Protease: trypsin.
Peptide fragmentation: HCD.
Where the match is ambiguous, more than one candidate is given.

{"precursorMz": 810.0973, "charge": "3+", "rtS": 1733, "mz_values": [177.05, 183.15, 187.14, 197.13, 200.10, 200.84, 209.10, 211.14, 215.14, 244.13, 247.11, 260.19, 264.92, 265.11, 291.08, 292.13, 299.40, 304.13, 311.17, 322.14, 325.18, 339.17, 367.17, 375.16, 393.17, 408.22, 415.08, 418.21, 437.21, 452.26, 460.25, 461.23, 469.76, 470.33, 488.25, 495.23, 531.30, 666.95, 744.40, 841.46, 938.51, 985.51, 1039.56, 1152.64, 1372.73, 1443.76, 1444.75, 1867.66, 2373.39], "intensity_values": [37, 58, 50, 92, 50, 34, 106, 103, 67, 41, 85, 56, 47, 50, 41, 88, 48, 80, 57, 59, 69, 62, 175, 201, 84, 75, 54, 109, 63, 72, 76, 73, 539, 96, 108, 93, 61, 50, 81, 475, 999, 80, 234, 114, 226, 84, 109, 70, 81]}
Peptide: AGYTLISAAHAGYLTPPNVIWGR - 99%
PTMs: none | Calculated mass: 2427.2699 Da | Precursor mass error: +0.1 ppm | Intensity explained: 75% | Cleavage: one end was not made by the enzyme
Peaks accounted for: 187.14: int(TL-CO), 197.13: int(TL-H2O), 209.10: int(AH), 215.14: int(TL), 247.11: int(YT-H2O), 265.11: int(YT), 292.13: b3+, 304.13: int(GYT-H2O), 311.17: int(PNV), 322.14: int(GYT), 367.17: int(SAAH), 375.16: b4-H2O+, 393.17: b4+, 408.22: int(PPNV), 418.21: y3+, 469.76: y8++, 488.25: b5-H2O+, 531.30: y4+, 744.40: y6+, 841.46: y7+, 938.51: y8+, 985.51: b10+, 1039.56: y9+, 1152.64: y10+, 1372.73: y12+, 1443.76: y13+